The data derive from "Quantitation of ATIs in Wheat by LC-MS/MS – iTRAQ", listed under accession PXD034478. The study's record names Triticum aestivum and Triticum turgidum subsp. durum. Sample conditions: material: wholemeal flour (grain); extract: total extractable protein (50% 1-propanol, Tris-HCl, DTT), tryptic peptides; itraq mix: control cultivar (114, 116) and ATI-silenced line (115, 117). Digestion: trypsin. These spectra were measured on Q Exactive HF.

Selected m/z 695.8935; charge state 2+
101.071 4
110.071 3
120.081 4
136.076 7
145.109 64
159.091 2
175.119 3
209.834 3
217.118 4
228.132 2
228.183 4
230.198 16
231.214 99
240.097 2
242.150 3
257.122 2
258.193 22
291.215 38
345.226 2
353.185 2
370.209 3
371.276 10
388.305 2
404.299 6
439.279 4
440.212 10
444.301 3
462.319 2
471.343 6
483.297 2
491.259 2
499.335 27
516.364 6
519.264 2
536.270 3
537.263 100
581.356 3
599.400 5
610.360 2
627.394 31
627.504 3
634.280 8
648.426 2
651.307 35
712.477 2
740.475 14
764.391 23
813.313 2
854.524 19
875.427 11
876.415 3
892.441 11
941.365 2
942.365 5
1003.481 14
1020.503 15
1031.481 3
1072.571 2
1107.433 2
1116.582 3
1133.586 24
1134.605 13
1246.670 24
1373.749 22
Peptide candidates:
1. (itraq4)-ILQQLNPC(mmts)K(itraq4), secure, 99%
Modifications: an iTRAQ 4-plex tag on the N-terminus, methylthio (MMTS) blocking on C8 and an iTRAQ 4-plex tag on K9
Chemical formula: C55[13C]6H107N15[15N]2O15S2
Precursor mass error: +0.6 ppm
Bond coverage: 8 of 8
Peaks accounted for:
y1 +K(itraq4): 291.22
y2 +C(mmts): 440.21
y3 +P: 537.26
y4 +N: 651.31
y5 +L: 764.39
y6 +Q: 892.44
y7 +Q: 1020.50
y8 +L: 1133.59
b1 +(itraq4)-I: 258.19
b2 +L: 371.28
b3 +Q: 499.34
b4 +Q: 627.39
b5 +L: 740.48
b6 +N: 854.52
y4-NH3: 634.28
y6-NH3: 875.43
y7-NH3: 1003.48
b4-NH3: 610.36
a1: 230.20
a3: 471.34
a4: 599.40
int(LN): 228.13
int(LQ): 242.15
int(QQ): 257.12
int(LQQ): 370.21
immonium Q: 101.07
tag ion: 145.11